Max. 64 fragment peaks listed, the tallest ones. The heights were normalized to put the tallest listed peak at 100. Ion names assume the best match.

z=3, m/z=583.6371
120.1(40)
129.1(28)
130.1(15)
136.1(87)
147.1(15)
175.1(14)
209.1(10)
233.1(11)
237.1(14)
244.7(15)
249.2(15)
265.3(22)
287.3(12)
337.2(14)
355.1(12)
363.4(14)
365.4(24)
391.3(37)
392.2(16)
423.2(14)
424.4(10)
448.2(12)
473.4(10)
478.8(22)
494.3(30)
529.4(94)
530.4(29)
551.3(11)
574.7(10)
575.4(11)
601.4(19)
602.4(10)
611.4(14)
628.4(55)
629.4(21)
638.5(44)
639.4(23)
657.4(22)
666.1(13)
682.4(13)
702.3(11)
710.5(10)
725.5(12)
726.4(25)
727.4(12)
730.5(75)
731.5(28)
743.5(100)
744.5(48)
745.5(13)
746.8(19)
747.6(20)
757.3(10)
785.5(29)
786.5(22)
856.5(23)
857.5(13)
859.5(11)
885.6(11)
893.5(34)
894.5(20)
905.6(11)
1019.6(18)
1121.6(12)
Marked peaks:
| m/z | ion |
|---|---|
| 743.5 | y6 |
| 529.4 | y4 |
| 136.1 | Y immonium |
| 730.5 | b7 |
| 628.4 | y5 |
| 744.5 | y6 isotope |
| 391.3 | b4 |
| 893.5 | b8 |
| 530.4 | y4 isotope |
| 731.5 | b7 isotope |
| 726.4 | y6-NH3 |
| 856.5 | y7 |
| 265.3 | y4++ |
| 629.4 | y5 isotope |
| 894.5 | b8 isotope |
| 601.4 | b6 |
| 1019.6 | y8 |
| 244.7 | b5++ |
| 175.1 | y1 |
| 237.1 | b2 |
| 857.5 | y7 isotope |
| 727.4 | y6-NH3 isotope |
| 287.3 | y2-NH3 |
| 1121.6 | b10 |
| 574.7 | y9++ |
| 602.4 | b6 isotope |
Best match: HVPGPIEYIDVPQER
Conf.: 99%
Modified residues: none
Elemental formula: C79H121N21O24
Monoisotopic mass: 1747.8893 Da
Mass error: +0.1 ppm
Intensity explained: 57%
Bonds covered: 10 of 14
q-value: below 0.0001
Protein: Alveolin domain containing intermediate filament IMC13 (ALV8, A0A125YG72)
Protein's organism: Toxoplasma gondii
Observed mass: 1747.889 Da
Order taken from the database: H1-V2, P3-G4, P12-E14

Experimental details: Species sampled: Toxoplasma gondii. Digest: trypsin. Instrument used: Orbitrap Eclipse. Expect fragment mass errors of up to 0.5 m/z.